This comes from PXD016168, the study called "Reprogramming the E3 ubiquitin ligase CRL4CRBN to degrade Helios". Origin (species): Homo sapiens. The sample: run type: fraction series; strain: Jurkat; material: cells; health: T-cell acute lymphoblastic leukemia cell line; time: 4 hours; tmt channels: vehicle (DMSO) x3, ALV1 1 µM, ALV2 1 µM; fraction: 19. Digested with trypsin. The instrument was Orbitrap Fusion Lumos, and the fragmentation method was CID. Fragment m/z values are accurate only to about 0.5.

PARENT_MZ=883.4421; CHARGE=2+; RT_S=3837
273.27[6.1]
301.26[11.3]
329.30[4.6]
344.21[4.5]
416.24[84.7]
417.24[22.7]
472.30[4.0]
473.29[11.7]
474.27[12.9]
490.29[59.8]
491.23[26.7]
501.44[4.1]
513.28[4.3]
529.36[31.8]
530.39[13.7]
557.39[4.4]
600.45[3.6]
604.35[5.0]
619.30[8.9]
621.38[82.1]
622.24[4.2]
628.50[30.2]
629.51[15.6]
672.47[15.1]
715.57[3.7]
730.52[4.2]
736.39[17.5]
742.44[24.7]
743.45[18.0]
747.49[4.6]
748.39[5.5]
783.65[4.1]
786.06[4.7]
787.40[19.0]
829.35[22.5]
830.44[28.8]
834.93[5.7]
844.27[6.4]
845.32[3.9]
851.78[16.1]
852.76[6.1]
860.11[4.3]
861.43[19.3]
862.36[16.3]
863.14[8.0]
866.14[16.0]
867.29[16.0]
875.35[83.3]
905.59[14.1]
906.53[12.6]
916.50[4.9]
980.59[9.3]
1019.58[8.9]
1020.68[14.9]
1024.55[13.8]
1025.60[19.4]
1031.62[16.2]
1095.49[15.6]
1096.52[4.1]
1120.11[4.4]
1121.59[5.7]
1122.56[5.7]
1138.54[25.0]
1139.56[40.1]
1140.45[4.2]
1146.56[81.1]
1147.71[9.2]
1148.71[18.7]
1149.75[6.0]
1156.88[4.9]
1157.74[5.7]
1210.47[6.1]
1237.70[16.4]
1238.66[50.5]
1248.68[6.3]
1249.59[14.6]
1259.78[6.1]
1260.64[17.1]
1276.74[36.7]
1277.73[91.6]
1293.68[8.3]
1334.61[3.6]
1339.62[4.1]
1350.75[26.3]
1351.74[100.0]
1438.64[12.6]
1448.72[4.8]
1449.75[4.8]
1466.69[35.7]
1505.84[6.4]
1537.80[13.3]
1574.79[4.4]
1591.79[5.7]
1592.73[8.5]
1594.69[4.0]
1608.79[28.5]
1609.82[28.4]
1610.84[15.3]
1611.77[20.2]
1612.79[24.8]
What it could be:
1. [TMT6plex]-ADIVNYNQEPMSR: 0.99
Calculated mass: 1764.8668 Da; Precursor mass error: +1.6 ppm; Intensity explained: 36%; Cleavages seen: 10 of 12; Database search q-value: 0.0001; Precursor neutral mass: 1764.870 Da
Peaks accounted for: 490.29 [y(4)]; 619.30 [y(5)]; 747.49 [y(6)]; 861.43 [y(7)]; 1024.55 [y(8)]; 1138.54 [y(9)]; 1237.70 [y(10)]; 1350.75 [y(11)]; 301.26 [b(1)]; 416.24 [b(2)]; 529.36 [b(3)]; 628.50 [b(4)]; 742.44 [b(5)]; 905.59 [b(6)]; 1019.58 [b(7)]; 1276.74 [b(9)]; 1591.79 [b(12)]; 472.30 [y(4)-H2O]; 473.29 [y(4)-NH3]; 1121.59 [y(9)-NH3]; 1448.72 [y(12)-NH3]; 1259.78 [b(9)-NH3]; 1574.79 [b(12)-NH3]; 273.27 [a(1)]; 501.44 [a(3)]; 600.45 [a(4)]; 1248.68 [a(9)]; 875.35 [parent-NH3^2]; 417.24 [b(2) 13C]; 491.23 [y(4) 13C]; 530.39 [b(3) 13C]; 629.51 [b(4) 13C]; 1449.75 [y(12)-NH3 13C]